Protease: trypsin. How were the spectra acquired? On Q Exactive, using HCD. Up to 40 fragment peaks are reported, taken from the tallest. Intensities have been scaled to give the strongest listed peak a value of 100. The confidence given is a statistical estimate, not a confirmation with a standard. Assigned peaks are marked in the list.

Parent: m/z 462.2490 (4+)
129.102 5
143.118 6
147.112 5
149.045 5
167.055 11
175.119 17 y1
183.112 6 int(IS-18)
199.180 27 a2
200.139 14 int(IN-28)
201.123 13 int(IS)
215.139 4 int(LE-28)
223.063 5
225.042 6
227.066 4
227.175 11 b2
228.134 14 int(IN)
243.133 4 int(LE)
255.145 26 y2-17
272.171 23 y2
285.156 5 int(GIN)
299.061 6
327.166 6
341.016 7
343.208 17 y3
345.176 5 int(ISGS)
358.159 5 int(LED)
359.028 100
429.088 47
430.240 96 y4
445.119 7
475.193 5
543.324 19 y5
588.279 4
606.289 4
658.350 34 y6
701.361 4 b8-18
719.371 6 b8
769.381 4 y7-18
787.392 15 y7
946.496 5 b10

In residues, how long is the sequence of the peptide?
It contains 18 residues.

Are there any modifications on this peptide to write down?
No reportable modification.

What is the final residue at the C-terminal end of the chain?
R (arginine).

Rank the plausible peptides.
LISGSFGGINLEDISAPR (very likely)

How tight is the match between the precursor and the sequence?
The calculated value is m/z 462.2481, and the resulting error is +2.0 ppm.

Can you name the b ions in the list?
b2, b8 and b10.